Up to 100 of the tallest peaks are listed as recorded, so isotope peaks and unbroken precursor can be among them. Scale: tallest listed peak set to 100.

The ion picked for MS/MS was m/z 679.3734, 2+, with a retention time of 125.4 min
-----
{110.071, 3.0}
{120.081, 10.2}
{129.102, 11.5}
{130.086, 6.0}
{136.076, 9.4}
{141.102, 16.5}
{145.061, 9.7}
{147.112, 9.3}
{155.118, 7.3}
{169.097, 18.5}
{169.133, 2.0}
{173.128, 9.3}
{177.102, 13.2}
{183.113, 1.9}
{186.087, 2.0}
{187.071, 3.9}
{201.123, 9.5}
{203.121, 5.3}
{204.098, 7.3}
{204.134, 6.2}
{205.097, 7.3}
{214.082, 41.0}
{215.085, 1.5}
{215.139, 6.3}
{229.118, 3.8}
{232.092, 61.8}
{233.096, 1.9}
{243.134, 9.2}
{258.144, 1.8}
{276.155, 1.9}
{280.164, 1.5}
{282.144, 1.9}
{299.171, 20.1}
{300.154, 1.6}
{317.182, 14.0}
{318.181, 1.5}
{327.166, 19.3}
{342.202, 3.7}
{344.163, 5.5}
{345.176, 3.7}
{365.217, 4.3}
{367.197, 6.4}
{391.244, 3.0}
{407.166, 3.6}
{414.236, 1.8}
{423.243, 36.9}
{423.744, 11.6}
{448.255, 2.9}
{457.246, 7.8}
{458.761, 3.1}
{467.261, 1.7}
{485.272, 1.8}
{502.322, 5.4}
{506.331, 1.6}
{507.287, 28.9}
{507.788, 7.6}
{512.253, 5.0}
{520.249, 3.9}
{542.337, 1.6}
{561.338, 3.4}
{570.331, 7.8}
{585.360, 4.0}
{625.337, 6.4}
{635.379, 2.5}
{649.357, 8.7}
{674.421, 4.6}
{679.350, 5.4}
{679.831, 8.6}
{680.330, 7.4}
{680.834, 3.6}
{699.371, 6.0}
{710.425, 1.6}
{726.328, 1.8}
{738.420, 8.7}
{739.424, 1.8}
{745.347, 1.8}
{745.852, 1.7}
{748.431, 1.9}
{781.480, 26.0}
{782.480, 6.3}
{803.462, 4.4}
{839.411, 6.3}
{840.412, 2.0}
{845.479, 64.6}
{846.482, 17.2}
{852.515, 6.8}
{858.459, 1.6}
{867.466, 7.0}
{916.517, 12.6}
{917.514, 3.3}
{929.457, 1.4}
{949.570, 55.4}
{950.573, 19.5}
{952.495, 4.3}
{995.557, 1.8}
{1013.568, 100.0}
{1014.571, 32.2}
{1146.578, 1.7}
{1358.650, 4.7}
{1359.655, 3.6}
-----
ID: SGSLPAPVM(+15.99)LLEK
Confidence in the match: secure
Modifications: oxidation on M9; Molecular formula: C60H104N14O19S; Precursor error: -0.0 ppm; Explained intensity: 78%; Backbone bonds with an ion: 10 of 12; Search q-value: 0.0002
What each peak is: [(147.112, "y1"), (276.155, "y2"), (502.322, "y4"), (649.357, "y5"), (748.431, "y6"), (845.479, "y7"), (423.243, "y7++"), (916.517, "y8"), (458.761, "y8++"), (1013.568, "y9"), (507.287, "y9++"), (145.061, "b2"), (232.092, "b3"), (345.176, "b4"), (129.102, "y1-H2O"), (130.086, "y1-NH3"), (258.144, "y2-H2O"), (585.360, "y5-CH4SO"), (781.480, "y7-CH4SO"), (391.244, "y7-CH4SO++"), (414.236, "y7-H2O++"), (852.515, "y8-CH4SO"), (949.570, "y9-CH4SO"), (995.557, "y9-H2O"), (214.082, "b3-H2O"), (327.166, "b4-H2O"), (204.098, "a3"), (317.182, "a4"), (141.102, "int(PA-CO)"), (169.097, "int(PA)"), (173.128, "int(SL-CO)"), (183.113, "int(SL-H2O)"), (201.123, "int(SL)"), (215.139, "int(LE-CO)"), (243.134, "int(LE)"), (344.163, "int(PVM(+15.99))"), (365.217, "int(PAPV)"), (457.246, "int(PVM(+15.99)L)"), (512.253, "int(PAPVM(+15.99))"), (570.331, "int(PVM(+15.99)LL)"), (625.337, "int(PAPVM(+15.99)L)"), (699.371, "int(PVM(+15.99)LLE)"), (215.085, "b3-H2O isotope"), (233.096, "b3 isotope"), (423.744, "y7++ isotope"), (507.788, "y9++ isotope"), (782.480, "y7-CH4SO isotope"), (846.482, "y7 isotope"), (917.514, "y8 isotope"), (950.573, "y9-CH4SO isotope"), (1014.571, "y9 isotope")]

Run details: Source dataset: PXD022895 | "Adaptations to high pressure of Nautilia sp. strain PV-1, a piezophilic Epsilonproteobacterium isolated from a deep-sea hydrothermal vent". The biological source of the sample is Nautilia sp. PV-1. Sample details: strain: PV-1; material: cells; genome: NZ_CP026530. Peptides were produced with trypsin as the protease. Tandem mass spectra were obtained on Q Exactive HF.